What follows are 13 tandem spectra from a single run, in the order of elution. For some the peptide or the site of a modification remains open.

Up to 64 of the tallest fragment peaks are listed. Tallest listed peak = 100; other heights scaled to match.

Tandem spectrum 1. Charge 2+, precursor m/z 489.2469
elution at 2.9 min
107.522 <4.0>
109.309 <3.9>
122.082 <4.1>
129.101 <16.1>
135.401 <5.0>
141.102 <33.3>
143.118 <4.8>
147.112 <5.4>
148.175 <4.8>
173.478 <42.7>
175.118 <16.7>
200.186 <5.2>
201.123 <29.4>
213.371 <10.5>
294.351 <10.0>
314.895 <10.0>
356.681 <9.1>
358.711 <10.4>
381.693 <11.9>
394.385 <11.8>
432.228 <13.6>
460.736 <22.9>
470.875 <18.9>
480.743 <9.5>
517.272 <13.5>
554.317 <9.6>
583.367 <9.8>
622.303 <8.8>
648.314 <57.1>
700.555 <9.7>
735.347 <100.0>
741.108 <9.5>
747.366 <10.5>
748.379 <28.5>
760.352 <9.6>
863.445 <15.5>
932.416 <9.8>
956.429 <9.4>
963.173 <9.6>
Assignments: -
Suggested sequence: no reliable match
Observed mass: 976.479 Da

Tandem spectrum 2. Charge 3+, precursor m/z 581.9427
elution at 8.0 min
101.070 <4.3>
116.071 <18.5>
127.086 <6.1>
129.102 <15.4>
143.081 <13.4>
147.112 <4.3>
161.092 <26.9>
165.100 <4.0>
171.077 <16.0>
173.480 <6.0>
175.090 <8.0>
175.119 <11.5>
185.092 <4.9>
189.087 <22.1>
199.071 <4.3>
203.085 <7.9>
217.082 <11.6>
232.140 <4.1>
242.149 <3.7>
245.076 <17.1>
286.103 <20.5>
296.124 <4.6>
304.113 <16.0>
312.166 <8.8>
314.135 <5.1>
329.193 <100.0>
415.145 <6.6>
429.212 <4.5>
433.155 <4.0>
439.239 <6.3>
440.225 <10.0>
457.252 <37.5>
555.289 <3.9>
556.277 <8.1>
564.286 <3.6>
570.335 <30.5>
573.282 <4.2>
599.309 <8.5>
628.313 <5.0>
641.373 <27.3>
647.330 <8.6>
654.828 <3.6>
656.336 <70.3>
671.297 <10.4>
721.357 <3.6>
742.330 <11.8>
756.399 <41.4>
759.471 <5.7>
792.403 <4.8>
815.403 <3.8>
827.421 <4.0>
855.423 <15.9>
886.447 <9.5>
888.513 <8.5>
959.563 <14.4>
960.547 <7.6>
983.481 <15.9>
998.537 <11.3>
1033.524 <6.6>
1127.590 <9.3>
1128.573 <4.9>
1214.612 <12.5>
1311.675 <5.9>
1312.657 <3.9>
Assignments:
  101.070 imm(Q)
  161.092 a2
  165.100 y3²⁺
  171.077 b2-H2O
  175.119 y1
  185.092 internal PS
  189.087 b2
  199.071 internal TD-H2O
  217.082 internal TD
  232.140 y2
  242.149 internal LQ
  245.076 internal DE
  286.103 b3-H2O
  296.124 internal EPS-H2O
  304.113 b3
  312.166 y3-NH3
  314.135 internal EPS
  329.193 y3
  415.145 b4-H2O
  429.212 internal K(gg)DA
  433.155 b4
  439.239 y4-H2O
  440.225 y4-NH3
  457.252 y4
  555.289 y9-H2O²⁺
  570.335 y5
  641.373 y6
  647.330 y11-H2O²⁺
  656.336 y11²⁺
  671.297 internal PSEK(gg)D
  742.330 internal PSEK(gg)DA
  756.399 y7
  998.537 y8
  1214.612 y10
  1311.675 y11
Suggested sequence: STDEPSEK(gg)DALQPGR (0.99)
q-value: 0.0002; Source protein: Fructose-1,6-bisphosphatase 1 (Fbp1, Q9QXD6); Observed mass: 1742.806 Da; Stretches of unproven order: S1-T2, S6-E7

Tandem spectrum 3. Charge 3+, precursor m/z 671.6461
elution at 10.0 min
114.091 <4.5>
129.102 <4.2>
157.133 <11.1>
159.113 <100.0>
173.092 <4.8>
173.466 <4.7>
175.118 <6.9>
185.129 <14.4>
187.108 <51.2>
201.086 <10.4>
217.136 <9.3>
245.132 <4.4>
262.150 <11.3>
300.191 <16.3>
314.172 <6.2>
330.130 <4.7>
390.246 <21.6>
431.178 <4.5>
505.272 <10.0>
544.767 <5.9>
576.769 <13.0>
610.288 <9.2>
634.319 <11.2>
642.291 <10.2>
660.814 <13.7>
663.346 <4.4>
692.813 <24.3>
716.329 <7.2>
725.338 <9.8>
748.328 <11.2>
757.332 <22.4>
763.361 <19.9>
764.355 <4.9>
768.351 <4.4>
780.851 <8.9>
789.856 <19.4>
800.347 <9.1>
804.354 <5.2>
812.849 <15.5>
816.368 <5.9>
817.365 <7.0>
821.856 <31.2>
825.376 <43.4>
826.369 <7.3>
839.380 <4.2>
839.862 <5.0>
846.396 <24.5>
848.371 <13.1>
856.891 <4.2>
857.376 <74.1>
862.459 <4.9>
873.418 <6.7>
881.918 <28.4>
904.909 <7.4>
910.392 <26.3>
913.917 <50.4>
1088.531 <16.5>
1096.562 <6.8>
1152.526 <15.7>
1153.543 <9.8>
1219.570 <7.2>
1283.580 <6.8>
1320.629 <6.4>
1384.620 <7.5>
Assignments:
  157.133 internal IA-CO
  159.113 a2
  173.092 internal AE-CO
  175.118 y1
  185.129 internal IA
  187.108 b2
  201.086 internal AE
  262.150 y2
  300.191 b3
  314.172 internal IAE
  330.130 internal AEE
  390.246 y3
  431.178 internal AEET
  505.272 y4
  544.767 y8-CH4SO²⁺
  576.769 y8²⁺
  610.288 y9-CH4SO²⁺
  634.319 y5
  642.291 y9²⁺
  660.814 y10-CH4SO²⁺
  692.813 y10²⁺
  725.338 y11-CH4SO²⁺
  748.328 y11-H2O²⁺
  757.332 y11²⁺
  763.361 y6
  789.856 y12-CH4SO²⁺
  812.849 y12-H2O²⁺
  821.856 y12²⁺
  825.376 y13-CH4SO²⁺
  846.396 y7-CH4SO
  848.371 y13-H2O²⁺
  857.376 y13²⁺
  881.918 y14-CH4SO²⁺
  904.909 y14-H2O²⁺
  910.392 y7
  913.917 y14²⁺
  1088.531 y8-CH4SO
  1152.526 y8
  1219.570 y9-CH4SO
  1283.580 y9
  1320.629 y10-CH4SO
  1384.620 y10
Suggested sequence: SVIAEETMK(gg)M(ox)EEDKSR (0.99)
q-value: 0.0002; Source protein: Solute carrier organic anion transporter family member 2A1 (Slco2a1, Q9EPT5); Observed mass: 2011.916 Da; Stretches of unproven order: S1-V2

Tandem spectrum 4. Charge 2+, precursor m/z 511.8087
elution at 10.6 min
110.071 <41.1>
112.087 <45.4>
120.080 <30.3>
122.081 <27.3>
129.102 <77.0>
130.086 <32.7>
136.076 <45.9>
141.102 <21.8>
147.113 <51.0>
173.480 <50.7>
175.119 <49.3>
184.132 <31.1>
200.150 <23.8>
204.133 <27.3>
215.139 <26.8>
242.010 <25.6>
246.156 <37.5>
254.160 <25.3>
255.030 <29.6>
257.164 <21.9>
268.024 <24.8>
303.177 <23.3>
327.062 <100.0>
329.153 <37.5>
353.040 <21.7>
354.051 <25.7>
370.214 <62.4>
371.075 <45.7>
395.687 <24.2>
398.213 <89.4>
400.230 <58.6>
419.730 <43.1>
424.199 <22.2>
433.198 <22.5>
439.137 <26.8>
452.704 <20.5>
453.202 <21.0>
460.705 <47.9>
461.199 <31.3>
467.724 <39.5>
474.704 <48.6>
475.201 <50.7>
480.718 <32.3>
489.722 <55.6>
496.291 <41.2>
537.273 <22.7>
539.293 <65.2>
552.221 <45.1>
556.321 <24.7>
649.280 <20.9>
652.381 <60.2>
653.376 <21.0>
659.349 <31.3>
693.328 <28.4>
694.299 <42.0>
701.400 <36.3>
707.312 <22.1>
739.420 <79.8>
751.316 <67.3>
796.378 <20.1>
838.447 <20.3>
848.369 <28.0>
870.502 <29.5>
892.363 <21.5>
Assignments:
  112.087 imm(R-NH3)
  175.119 y1
  246.156 y2
  303.177 y3
  370.214 y6²⁺
  400.230 y4
  739.420 y6
Suggested sequence: GLLPK(gg)PGAR (0.90)
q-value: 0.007; Source protein: Solute carrier organic anion transporter family member 2A1 (Slco2a1, Q9EPT5); Observed mass: 1021.603 Da; Stretches of unproven order: G1-L3, P4-K5

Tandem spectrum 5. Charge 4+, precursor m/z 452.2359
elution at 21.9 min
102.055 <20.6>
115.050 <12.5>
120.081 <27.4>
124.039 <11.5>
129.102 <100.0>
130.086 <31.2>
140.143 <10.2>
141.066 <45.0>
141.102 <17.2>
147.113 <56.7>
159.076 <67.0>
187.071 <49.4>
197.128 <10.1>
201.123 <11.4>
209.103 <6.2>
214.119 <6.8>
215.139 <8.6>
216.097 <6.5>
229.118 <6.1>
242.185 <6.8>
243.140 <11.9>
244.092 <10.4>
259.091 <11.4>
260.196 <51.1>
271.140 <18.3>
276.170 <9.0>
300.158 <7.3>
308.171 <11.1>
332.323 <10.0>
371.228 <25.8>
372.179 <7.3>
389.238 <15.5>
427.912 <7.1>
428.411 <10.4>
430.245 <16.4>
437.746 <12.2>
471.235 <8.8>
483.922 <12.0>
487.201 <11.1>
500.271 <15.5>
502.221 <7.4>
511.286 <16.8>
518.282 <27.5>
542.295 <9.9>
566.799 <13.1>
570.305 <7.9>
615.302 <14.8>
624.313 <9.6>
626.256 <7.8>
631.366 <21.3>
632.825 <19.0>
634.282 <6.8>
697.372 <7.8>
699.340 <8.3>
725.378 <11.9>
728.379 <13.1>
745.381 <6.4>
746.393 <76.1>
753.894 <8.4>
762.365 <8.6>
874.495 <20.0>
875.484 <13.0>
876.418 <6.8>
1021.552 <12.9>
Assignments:
  102.055 imm(E)
  120.081 imm(F)
  129.102 y1-H2O
  130.086 y1-NH3
  147.113 y1
  159.076 a2
  187.071 b2
  201.123 internal DI-CO
  216.097 internal NE-CO
  229.118 internal DI
  242.185 y2-H2O
  244.092 internal NE
  259.091 internal EE
  260.196 y2
  276.170 internal FK
  300.158 b3
  371.228 y3-H2O
  372.179 internal IEE
  389.238 y3
  437.746 y7²⁺
  487.201 internal DIEE
  500.271 y4-H2O
  511.286 y8²⁺
  518.282 y4
  542.295 b4
  566.799 y9-H2O²⁺
  624.313 y10-NH3²⁺
  631.366 y5
  632.825 y10²⁺
  728.379 y6-H2O
  745.381 y11-NH3²⁺
  746.393 y6
  753.894 y11²⁺
  874.495 y7
  1021.552 y8
Suggested sequence: GEIK(gg)NEFKDIEEIK (0.99)
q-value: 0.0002; Observed mass: 1804.914 Da; Stretches of unproven order: G1-E2, N5-E6

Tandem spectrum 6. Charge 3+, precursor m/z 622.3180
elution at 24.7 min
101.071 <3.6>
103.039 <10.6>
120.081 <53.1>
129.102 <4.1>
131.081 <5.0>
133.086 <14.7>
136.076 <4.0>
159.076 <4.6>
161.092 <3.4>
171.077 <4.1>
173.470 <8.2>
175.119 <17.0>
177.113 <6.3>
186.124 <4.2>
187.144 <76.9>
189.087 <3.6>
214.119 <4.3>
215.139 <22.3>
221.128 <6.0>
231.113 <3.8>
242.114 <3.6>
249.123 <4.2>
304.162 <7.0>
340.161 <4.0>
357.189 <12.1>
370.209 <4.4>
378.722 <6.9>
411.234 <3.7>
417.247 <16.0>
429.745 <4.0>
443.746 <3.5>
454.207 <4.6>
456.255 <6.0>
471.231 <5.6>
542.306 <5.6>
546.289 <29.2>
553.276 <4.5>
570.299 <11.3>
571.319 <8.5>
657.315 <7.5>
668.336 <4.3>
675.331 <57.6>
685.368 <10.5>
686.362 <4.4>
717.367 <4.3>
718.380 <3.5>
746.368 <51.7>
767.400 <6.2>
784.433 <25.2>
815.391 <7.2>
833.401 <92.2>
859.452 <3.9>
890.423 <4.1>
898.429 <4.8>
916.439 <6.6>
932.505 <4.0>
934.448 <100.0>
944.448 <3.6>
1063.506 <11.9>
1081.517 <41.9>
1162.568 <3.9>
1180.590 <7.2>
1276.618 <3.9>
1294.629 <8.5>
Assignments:
  120.081 imm(F)
  131.081 internal SA-CO
  159.076 internal SA
  161.092 internal TS-CO
  171.077 internal TS-H2O
  175.119 y1
  186.124 internal NV-CO
  187.144 a2
  189.087 internal TS
  214.119 internal NV
  215.139 b2
  221.128 internal FT-CO
  231.113 internal FT-H2O
  249.123 internal FT
  304.162 y2
  357.189 internal NK(gg)
  417.247 y3
  456.255 internal K(gg)NV
  471.231 internal NK(gg)N
  546.289 y4
  570.299 internal NK(gg)NV
  571.319 b4
  657.315 y5-H2O
  668.336 b5-NH3
  675.331 y5
  685.368 b5
  746.368 y6
  767.400 b6-NH3
  784.433 b6
  815.391 y7-H2O
  833.401 y7
  916.439 y8-H2O
  934.448 y8
  1063.506 y9-H2O
  1081.517 y9
  1162.568 y10-H2O
  1180.590 y10
  1276.618 y11-H2O
  1294.629 y11
Suggested sequence: TLNK(gg)NVFTSAEELER (0.99)
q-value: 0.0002; Source protein: Protein eva-1 homolog A (Eva1a, Q91WM6); Observed mass: 1863.932 Da; Stretches of unproven order: T1-L2, N3-K4

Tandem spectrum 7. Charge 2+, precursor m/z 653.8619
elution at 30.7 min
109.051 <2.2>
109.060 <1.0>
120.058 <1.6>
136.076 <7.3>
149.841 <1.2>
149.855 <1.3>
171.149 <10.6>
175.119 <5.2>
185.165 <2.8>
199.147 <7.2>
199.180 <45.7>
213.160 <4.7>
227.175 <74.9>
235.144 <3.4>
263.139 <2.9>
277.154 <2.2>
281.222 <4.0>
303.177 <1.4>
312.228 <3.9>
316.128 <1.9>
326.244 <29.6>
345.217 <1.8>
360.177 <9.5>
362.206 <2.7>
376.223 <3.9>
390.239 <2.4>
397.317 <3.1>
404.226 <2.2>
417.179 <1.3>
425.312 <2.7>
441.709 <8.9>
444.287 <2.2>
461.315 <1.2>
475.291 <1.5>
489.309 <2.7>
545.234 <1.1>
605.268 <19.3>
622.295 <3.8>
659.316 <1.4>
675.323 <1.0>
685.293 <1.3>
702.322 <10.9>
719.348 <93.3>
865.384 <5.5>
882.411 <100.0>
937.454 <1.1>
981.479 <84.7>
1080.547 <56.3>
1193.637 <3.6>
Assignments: -
Suggested sequence: no reliable match
Observed mass: 1305.709 Da

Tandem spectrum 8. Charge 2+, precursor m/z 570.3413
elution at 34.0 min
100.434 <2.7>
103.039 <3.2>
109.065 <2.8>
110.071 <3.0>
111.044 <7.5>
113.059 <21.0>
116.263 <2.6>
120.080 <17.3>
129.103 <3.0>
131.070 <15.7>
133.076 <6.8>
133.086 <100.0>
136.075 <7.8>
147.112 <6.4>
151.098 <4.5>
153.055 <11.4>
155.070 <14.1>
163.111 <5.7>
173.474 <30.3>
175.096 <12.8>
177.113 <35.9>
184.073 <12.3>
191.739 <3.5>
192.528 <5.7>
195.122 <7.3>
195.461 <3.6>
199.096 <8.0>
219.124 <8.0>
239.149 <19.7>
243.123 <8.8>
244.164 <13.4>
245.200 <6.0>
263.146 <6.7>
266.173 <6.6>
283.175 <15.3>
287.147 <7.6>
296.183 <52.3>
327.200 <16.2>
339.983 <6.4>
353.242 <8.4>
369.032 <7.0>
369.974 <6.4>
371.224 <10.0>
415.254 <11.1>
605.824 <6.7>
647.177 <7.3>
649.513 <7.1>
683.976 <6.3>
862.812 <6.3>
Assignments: -
Suggested sequence: none found
Observed mass: 1138.668 Da

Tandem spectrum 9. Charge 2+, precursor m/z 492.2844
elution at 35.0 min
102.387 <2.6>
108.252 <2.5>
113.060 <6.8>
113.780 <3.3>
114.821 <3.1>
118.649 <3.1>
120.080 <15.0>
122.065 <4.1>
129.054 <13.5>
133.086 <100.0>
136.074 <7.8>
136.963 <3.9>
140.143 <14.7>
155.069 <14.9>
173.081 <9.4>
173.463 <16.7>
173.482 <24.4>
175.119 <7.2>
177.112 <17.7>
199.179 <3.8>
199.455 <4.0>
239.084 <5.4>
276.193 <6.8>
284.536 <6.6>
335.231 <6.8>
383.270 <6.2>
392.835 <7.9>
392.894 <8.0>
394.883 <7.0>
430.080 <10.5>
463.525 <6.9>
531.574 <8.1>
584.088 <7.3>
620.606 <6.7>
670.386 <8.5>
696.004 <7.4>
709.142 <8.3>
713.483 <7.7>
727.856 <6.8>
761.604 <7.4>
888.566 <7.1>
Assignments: -
Suggested sequence: no peptide assigned
Observed mass: 982.554 Da

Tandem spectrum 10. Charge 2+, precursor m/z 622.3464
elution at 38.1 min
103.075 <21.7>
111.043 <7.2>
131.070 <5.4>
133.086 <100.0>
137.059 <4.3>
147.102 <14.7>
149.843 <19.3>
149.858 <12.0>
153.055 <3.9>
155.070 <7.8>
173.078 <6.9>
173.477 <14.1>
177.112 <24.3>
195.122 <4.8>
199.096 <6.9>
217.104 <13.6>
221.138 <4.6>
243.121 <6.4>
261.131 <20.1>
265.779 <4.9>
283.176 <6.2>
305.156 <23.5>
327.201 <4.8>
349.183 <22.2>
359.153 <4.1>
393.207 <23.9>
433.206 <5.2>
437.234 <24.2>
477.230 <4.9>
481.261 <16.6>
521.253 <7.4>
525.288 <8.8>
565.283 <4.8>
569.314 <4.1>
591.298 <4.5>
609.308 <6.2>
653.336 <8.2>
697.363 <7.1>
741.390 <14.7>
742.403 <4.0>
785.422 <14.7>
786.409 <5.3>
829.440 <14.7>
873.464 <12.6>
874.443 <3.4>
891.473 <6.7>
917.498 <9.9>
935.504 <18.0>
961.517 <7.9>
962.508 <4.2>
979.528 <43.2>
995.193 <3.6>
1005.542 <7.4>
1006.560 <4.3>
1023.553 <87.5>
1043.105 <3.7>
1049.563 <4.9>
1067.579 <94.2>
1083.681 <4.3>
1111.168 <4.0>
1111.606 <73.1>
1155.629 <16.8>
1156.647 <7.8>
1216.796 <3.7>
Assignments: -
Suggested sequence: none found
Observed mass: 1242.678 Da

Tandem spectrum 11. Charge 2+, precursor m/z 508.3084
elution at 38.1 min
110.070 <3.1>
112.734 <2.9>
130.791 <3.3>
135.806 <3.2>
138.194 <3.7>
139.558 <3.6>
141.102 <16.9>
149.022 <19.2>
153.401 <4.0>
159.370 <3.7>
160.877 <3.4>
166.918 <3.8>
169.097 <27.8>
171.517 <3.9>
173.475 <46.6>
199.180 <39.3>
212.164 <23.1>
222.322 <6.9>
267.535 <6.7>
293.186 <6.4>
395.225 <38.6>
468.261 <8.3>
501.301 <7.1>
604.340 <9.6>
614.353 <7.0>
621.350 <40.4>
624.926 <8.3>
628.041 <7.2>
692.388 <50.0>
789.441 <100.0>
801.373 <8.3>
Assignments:
  141.102 internal PA-CO
  169.097 internal PA
  199.180 a2
  395.225 y6²⁺
  468.261 internal PAIW
  621.350 y4
  692.388 y5
  789.441 y6
Suggested sequence: IIPAIWFR (0.50)
Observed mass: 1014.602 Da

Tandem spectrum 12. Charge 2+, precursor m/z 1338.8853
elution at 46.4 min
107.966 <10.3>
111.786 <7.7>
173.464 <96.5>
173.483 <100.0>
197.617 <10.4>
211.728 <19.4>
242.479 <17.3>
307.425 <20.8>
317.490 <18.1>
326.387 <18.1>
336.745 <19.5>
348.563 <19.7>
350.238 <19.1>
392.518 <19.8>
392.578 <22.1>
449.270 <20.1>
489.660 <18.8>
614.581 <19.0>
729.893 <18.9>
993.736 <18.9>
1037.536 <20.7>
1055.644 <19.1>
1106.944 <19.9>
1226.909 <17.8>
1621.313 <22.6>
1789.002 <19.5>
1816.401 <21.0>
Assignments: -
Suggested sequence: unassigned
Observed mass: 2675.756 Da

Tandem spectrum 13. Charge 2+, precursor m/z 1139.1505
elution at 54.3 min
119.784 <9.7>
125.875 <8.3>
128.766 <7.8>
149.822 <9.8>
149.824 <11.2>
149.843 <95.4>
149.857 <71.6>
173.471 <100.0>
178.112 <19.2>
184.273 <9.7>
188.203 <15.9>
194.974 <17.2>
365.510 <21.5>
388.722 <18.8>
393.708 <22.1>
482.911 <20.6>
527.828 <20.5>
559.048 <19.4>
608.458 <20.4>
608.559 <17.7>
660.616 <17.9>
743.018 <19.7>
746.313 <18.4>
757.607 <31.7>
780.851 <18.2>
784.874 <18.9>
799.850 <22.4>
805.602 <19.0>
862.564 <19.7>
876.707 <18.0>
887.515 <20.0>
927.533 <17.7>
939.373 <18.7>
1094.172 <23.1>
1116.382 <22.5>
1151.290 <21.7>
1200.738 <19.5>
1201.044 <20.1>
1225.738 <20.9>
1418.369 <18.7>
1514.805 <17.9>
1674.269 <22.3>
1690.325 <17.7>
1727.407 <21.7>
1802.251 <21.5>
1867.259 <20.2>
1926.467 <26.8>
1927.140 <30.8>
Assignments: -
Suggested sequence: no peptide assigned
Observed mass: 2276.286 Da

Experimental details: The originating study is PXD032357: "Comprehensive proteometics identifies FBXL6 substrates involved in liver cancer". The sample is from Mus musculus. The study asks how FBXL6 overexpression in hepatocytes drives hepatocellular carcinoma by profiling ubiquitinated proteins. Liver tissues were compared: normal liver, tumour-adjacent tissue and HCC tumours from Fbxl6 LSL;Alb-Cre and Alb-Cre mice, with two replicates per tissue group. Tissue ground in liquid nitrogen, lysed in 8 M urea with protease inhibitors and sonicated; proteins digested and ubiquitinated peptides enriched for label-free quantitative ubiquitomics on an Orbitrap Fusion. Sample conditions: material: liver tissue; health: hepatocellular carcinoma. Proteolysis: trypsin. Spectra were acquired by HCD fragmentation; the instrument was Orbitrap Fusion.